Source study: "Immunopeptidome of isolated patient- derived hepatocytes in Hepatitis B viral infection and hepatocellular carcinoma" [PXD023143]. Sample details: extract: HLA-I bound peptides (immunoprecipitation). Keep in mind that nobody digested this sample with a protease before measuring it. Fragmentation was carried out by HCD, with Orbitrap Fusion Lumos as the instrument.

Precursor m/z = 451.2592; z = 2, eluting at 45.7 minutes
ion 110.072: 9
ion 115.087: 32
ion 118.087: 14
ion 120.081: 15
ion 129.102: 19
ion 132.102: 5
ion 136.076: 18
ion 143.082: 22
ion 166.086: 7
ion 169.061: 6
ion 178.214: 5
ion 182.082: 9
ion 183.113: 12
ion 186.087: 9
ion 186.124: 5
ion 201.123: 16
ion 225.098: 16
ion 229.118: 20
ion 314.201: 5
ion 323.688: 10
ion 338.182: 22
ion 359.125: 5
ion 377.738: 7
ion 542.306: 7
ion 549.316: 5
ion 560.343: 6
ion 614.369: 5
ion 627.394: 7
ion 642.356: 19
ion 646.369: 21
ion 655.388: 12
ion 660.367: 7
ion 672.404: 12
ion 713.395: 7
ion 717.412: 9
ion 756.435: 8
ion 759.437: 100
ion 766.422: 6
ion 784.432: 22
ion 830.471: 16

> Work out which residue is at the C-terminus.
Valine, V.

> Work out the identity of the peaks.
y1 +V (118.087), y6 (672.404), y7 +S (759.437), y8 +A (830.471), b2 +AA (143.082), b6 (542.306), b7 +L (655.388), b8 +E (784.432), y2-H2O (229.118), b8-H2O (766.422), a2 (115.087), a7 (627.394), a8 (756.435)

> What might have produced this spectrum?
AASGRVLEV
Estimated confidence: confident

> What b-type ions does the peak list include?
b2, b6, b7 and b8.

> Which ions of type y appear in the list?
y1, y6, y7 and y8.

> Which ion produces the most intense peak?
Assignment for m/z 759.437: y7, i.e. the last 7 residues (SGRVLEV), charge 1+.

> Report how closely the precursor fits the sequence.
Compared with the calculated m/z (451.2587), the error amounts to +1.1 ppm.